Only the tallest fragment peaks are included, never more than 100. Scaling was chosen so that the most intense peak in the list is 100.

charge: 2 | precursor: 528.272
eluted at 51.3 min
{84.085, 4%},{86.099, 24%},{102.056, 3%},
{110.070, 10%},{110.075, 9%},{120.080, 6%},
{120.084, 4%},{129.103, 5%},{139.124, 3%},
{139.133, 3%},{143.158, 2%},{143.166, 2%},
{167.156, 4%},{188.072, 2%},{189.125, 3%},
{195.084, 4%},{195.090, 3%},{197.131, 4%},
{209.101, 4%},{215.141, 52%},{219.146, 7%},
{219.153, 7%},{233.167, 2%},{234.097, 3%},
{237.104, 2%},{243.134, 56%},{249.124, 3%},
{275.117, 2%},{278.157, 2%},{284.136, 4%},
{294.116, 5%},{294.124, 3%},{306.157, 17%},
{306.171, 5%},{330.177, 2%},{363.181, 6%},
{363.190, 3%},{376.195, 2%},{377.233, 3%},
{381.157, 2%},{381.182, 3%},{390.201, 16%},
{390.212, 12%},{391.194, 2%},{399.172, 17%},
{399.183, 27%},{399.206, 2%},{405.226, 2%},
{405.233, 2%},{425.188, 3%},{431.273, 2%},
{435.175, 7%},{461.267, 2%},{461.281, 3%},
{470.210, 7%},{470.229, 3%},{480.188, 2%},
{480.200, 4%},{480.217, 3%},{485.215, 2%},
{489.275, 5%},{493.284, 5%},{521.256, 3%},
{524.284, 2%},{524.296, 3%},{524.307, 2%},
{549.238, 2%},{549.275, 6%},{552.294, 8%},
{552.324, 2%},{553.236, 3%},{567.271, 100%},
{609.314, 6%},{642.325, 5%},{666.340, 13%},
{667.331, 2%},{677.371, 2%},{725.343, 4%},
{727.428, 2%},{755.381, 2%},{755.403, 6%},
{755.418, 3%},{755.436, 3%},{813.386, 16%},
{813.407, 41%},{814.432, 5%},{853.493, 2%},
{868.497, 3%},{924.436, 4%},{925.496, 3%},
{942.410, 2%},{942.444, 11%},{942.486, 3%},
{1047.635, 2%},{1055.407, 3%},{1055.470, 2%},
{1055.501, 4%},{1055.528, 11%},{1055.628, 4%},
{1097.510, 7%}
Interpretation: LEFVPAHGW - confident
Mods: none | Formula: C52H70N12O12 | Theoretical neutral mass: 1054.5236 Da | Neutral mass: 1054.529 Da
Fragment annotation:
86.099 → imm. L/I
102.056 → imm. E
110.070 → imm. H
120.080 → imm. F
195.090 → internal HG
197.131 → internal VP
215.141 → a2
243.134 → b2
284.136 → y5^2
306.157 → internal PAH
363.181 → internal PAHG
390.201 → b3
399.183 → y3
405.226 → internal VPAH
470.210 → y4
489.275 → b4
567.271 → y5
666.340 → y6
813.407 → y7
924.436 → y8-H2O
942.444 → y8
1055.528 → parent

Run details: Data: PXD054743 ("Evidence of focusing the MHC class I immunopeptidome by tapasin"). Sample source (organism): Homo sapiens. Sample conditions: strain: LCL 721.220; material: B-lymphoblast cell line; genotype: HLA-B*44:02 with tapasin; extract: MHC class I immunoaffinity purified peptides, acid eluted; fraction: 5. Proteolytic digestion was not part of the sample preparation. Recorded on TripleTOF 5600.